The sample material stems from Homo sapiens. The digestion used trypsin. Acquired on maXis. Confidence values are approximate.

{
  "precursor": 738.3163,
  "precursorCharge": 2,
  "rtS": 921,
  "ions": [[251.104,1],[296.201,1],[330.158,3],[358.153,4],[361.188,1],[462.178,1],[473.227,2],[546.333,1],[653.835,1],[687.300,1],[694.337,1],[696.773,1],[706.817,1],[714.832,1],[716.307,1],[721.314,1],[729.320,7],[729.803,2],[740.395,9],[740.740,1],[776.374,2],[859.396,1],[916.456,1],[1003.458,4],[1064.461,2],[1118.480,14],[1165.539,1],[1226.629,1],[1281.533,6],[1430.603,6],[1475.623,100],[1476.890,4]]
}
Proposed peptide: [Carbamidomethyl]-HYDGSYSTFGER
Confidence in the match: doubtful
Runners-up: H[Carbamidomethyl]YDGSYSTFGER (doubtful)
Observed mass: 1474.618 Da
Marked peaks, assuming the first:
330.158: a2
358.153: b2
361.188: y3
729.320: prec-H2O^2
729.803: prec-NH3^2
859.396: y7
1003.458: y9
1118.480: y10
1281.533: y11
1475.623: prec